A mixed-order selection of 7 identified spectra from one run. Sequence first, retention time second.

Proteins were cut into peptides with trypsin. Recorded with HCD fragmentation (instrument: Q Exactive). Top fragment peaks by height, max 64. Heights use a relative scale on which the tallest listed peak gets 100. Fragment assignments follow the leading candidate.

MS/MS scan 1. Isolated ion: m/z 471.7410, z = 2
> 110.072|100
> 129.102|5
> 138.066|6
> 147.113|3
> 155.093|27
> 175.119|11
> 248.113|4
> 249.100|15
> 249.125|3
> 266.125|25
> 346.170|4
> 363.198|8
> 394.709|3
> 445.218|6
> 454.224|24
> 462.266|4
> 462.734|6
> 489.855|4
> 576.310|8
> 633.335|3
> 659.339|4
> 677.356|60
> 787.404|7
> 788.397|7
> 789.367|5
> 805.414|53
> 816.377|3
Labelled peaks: Imm-H 110.072, y1 175.119, b2-H2O 248.113, b2-NH3 249.100, b2 266.125, y3-NH3 346.170, y3 363.198, y4 462.266, p-H2O(2+) 462.734, y5 576.310, y6 677.356, y7-H2O 787.404, y7 805.414
Best match: HQTNVTSR (99%)
RT (min): 22.8

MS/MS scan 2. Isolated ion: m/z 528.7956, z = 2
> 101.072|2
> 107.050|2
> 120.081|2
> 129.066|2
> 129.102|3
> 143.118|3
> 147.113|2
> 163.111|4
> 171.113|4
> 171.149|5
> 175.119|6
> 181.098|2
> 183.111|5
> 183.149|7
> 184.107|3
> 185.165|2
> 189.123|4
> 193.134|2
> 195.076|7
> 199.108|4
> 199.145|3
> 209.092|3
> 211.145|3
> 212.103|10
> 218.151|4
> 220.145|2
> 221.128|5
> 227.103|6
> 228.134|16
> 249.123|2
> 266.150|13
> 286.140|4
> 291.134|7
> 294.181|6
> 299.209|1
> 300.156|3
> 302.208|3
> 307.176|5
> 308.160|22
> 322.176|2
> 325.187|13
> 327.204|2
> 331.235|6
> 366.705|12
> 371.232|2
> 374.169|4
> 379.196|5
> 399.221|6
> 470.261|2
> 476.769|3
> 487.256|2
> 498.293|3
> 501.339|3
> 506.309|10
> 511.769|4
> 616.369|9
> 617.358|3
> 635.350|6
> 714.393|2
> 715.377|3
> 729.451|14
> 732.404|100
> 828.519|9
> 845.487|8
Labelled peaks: Imm-F 120.081, y1 175.119, int PL-CO 183.149, a2 184.107, b2-NH3 195.076, int PE-CO 199.108, int PE-H2O 209.092, int PL 211.145, b2 212.103, int PE 227.103, b3-H2O 307.176, b3-NH3 308.160, b3 325.187, y6(2+) 366.705, int PEF 374.169, int LPEF 487.256, y4 506.309, y5 635.350, y6-H2O 714.393, y6-NH3 715.377, y6 732.404, y7 845.487
Best match: NPLPEFLAR (99%)
Further peaks fit a co-eluting peptide: GAVVLDAVLAK (2+), giving b2 129.066, y1 147.113, y2 218.151, b3 228.134, b4 327.204, y3 331.235, y5 501.339, y6 616.369, y7 729.451, y8 828.519
RT (min): 49.3

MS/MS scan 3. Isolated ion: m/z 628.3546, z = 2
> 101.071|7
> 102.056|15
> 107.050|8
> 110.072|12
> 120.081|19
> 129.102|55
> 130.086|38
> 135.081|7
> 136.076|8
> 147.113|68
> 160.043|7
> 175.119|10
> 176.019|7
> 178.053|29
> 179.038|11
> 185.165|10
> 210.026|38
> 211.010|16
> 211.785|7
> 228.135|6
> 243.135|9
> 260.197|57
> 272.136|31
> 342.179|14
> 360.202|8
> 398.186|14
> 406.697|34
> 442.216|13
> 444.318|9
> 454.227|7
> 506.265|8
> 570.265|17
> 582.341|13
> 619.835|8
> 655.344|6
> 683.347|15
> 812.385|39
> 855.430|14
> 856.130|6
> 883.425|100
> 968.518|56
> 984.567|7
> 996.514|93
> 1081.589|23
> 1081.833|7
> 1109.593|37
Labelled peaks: Imm-E 102.056, y1-H2O 129.102, y1-NH3 130.086, y1 147.113, int NL 228.135, int LE 243.135, y2 260.197, b2 272.136, b6(2+) 342.179, b7-NH3(2+) 398.186, b7(2+) 406.697, b8(2+) 442.216, y4 444.318, b5 570.265, p-NH3(2+) 619.835, b6 683.347, b7 812.385, a8 855.430, b8 883.425, a9 968.518, y9 984.567, b9 996.514, y10-H2O 1081.589, b10 1109.593
Best match: RDPSNLEAILK (99%)
RT (min): 41.8

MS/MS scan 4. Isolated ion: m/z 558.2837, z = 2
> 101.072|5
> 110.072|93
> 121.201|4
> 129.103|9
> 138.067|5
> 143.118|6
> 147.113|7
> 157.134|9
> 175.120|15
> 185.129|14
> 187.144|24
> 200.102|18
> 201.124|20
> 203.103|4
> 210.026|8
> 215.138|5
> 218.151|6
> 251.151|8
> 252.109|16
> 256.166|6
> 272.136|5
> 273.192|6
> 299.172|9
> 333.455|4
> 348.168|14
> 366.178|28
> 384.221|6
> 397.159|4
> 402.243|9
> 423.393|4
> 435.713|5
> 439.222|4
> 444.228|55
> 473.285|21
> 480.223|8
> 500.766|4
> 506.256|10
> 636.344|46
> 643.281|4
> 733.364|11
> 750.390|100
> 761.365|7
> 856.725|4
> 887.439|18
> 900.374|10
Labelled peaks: Imm-H 110.072, int AL-CO 157.134, y1 175.120, int AL 185.129, a2 201.124, int LH 251.151, int HN 252.109, y2-NH3 272.136, int ALN 299.172, b3-H2O 348.168, b3 366.178, y3 402.243, y7-NH3(2+) 435.713, y7(2+) 444.228, y4 473.285, b4 480.223, y8(2+) 500.766, y5 636.344, b5 643.281, y6-NH3 733.364, y6 750.390, y7 887.439
Best match: DLHNYALNR (99%)
RT (min): 34.5

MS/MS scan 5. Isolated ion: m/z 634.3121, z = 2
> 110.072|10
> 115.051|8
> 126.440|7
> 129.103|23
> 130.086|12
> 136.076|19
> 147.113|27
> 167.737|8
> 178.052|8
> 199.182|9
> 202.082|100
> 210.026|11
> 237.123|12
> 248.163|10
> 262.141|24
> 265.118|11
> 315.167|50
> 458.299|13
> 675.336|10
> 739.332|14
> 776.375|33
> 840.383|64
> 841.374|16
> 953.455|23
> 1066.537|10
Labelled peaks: y1-H2O 129.103, y1-NH3 130.086, y1 147.113, b2 202.082, y2 248.163, b3 315.167, y6-CH4SO 675.336, y6 739.332, y7-CH4SO 776.375, y7 840.383, y8 953.455, y9 1066.537
Best match: SNLITTM(ox)ENTK (99%)
RT (min): 32.7

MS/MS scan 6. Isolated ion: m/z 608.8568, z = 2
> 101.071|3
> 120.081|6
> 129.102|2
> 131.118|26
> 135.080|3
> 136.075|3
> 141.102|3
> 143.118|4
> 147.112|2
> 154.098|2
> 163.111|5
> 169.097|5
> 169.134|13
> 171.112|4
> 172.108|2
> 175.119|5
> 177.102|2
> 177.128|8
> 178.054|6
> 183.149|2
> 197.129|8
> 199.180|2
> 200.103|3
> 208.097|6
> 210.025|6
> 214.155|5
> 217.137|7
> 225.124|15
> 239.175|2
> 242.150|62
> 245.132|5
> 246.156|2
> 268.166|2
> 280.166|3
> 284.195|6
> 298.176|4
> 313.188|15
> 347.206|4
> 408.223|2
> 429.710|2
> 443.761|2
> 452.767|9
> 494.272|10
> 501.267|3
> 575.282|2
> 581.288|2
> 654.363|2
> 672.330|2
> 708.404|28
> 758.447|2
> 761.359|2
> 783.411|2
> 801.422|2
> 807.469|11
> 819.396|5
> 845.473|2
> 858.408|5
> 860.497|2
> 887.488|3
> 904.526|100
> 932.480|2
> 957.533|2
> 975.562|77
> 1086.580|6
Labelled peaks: Imm-Q 101.071, Imm-F 120.081, int AP-CO 141.102, int AP 169.097, int PV-CO 169.134, int QA-CO 172.108, y1 175.119, int PV 197.129, int QA 200.103, a2 214.155, b2-NH3 225.124, b2 242.150, y2 246.156, int APV 268.166, int PVT-H2O 280.166, int PVT 298.176, b3 313.188, y3 347.206, y8-H2O(2+) 443.761, y8(2+) 452.767, y4 494.272, y6 708.404, y7 807.469, y8 904.526, y9 975.562
Best match: LQAPVTLFTAR (99%)
Further peaks fit a co-eluting peptide: GILLFGNPEQK (2+), giving y1 147.112, b2 171.112, b3 284.195, y4 501.267, y6 672.330, y7 819.396, y8 932.480
RT (min): 51.6

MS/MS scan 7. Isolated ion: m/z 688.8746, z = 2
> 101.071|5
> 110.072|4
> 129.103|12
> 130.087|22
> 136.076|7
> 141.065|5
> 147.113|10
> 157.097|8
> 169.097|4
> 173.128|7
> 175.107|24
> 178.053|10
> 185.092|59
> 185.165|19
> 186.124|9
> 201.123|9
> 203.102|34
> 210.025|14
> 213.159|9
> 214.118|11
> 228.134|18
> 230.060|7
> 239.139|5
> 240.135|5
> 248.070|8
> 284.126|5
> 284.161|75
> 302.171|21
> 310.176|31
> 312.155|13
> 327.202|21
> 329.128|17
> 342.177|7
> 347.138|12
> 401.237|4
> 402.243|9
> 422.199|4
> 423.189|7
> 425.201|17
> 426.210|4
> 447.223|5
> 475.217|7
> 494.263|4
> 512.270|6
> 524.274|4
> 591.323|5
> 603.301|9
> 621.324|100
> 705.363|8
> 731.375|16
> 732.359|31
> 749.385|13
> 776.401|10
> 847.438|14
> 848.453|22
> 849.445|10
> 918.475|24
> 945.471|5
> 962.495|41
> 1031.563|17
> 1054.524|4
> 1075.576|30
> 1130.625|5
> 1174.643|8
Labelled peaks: Imm-Q 101.071, y1-H2O 129.103, y1-NH3 130.087, Imm-Y 136.076, y1 147.113, int TV-CO 173.128, a2 175.107, b2-H2O 185.092, int VI-CO 185.165, int NV-CO 186.124, int TV 201.123, b2 203.102, int VI 213.159, int NV 214.118, int IN 228.134, b3-H2O 284.161, b3 302.171, y2 310.176, int PVD 312.155, int VIN 327.202, int NVQ 342.177, y3 425.201, int PVDY 475.217, b5-NH3 512.270, y4 524.274, y5 621.324, y6-H2O 731.375, y6-NH3 732.359, y6 749.385, y7 848.453, y8-NH3 945.471, y8 962.495, y9 1075.576, y10 1174.643
Best match: TTVINVQPVDYK (99%)
RT (min): 43.1